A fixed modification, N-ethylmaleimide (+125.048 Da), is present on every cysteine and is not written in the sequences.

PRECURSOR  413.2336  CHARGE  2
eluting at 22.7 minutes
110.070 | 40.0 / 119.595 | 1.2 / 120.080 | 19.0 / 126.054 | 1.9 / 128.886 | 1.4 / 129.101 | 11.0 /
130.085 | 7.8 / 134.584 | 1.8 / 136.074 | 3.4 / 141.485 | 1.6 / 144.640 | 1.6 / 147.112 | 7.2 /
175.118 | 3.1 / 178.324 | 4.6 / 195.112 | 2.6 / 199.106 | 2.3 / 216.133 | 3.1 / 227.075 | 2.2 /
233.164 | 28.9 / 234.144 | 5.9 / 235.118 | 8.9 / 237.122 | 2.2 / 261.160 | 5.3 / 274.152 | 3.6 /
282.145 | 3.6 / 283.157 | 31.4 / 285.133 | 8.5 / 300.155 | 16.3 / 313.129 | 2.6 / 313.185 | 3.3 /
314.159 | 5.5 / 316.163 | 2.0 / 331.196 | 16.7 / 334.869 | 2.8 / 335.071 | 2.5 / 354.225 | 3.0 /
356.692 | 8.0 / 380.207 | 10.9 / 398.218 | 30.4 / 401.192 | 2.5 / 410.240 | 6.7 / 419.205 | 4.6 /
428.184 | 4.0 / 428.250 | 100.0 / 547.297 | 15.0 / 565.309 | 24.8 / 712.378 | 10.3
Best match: LFHPPSK
P(correct): 99%
PTMs: none
Chemical formula: C40H60N10O9
Error: -2.2 ppm
Cleavages seen: 6 of 6
Order not fixed by the main ion series: none
Peak identities:
110.070 | 40.0 <imm. H> / 119.595 | 1.2 <?> / 120.080 | 19.0 <imm. F> / 126.054 | 1.9 <?> / 128.886 | 1.4 <?> / 129.101 | 11.0 <y1-H2O> /
130.085 | 7.8 <y1-NH3> / 134.584 | 1.8 <?> / 136.074 | 3.4 <?> / 141.485 | 1.6 <?> / 144.640 | 1.6 <?> / 147.112 | 7.2 <y1> /
175.118 | 3.1 <?> / 178.324 | 4.6 <?> / 195.112 | 2.6 <int PP> / 199.106 | 2.3 <?> / 216.133 | 3.1 <y2-H2O> / 227.075 | 2.2 <?> /
233.164 | 28.9 <a2> / 234.144 | 5.9 <y2> / 235.118 | 8.9 <int HP> / 237.122 | 2.2 <?> / 261.160 | 5.3 <b2> / 274.152 | 3.6 <y5-H2O 2+> /
282.145 | 3.6 <int PPS> / 283.157 | 31.4 <y5 2+> / 285.133 | 8.5 <int FH> / 300.155 | 16.3 <?> / 313.129 | 2.6 <?> / 313.185 | 3.3 <y3-H2O> /
314.159 | 5.5 <?> / 316.163 | 2.0 <?> / 331.196 | 16.7 <y3> / 334.869 | 2.8 <?> / 335.071 | 2.5 <?> / 354.225 | 3.0 <?> /
356.692 | 8.0 <y6 2+> / 380.207 | 10.9 <b3-H2O> / 398.218 | 30.4 <b3> / 401.192 | 2.5 <?> / 410.240 | 6.7 <y4-H2O> / 419.205 | 4.6 <int HPPS> /
428.184 | 4.0 <?> / 428.250 | 100.0 <y4> / 547.297 | 15.0 <y5-H2O> / 565.309 | 24.8 <y5> / 712.378 | 10.3 <y6>

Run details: Organisms in this study: Yarrowia lipolytica and Rhodotorula toruloides. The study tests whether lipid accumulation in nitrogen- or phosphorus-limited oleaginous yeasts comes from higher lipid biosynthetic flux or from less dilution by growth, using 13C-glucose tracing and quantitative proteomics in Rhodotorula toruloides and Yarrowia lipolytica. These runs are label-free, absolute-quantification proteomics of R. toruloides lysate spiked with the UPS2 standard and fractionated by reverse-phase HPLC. Recorded for this sample: strain: IFO0880; material: cells; method: label-free data-dependent acquisition, Orbitrap Fusion Lumos. The digesting enzyme was trypsin. Peptides were fragmented with HCD.